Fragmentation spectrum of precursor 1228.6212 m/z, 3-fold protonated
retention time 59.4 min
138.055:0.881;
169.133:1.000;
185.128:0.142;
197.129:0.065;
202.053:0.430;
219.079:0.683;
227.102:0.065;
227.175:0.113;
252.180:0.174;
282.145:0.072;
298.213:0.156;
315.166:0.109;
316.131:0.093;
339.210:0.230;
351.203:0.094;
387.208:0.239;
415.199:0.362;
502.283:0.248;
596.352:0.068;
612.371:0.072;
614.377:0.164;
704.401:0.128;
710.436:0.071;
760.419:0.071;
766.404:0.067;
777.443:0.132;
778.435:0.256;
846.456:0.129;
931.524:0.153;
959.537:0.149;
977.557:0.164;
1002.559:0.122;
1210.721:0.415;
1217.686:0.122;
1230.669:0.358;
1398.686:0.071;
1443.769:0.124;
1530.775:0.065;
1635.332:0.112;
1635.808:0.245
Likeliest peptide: AM[Oxidation]PVPTTPEFQSPVTTDQPISPEPITQPSC[Carbamidomethyl]IK[Label:13C(6)15N(2)]R[Label:13C(6)15N(4)], 0.60
Neutral mass: 3682.842 Da
What each peak is:
185.128	y1+
219.079	b2+
316.131	b3+
351.203	b4-CH4SO+
387.208	a4+
415.199	b4+
760.419	y6-H2O+
778.435	y6+
1217.686	y10+
1443.769	y12+
1635.332	y29++

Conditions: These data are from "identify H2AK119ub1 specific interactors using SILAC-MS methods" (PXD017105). Sample species: Homo sapiens. Experimental condition: strain: HEK293T; material: nuclear extract pull-down; extract: mononucleosome pull-down, in-gel digest; bait: H2AK119ub1 mononucleosome and unmodified H2A mononucleosome mixed. Protein digestion was performed with trypsin. Instrument: Q Exactive (fragmentation by HCD).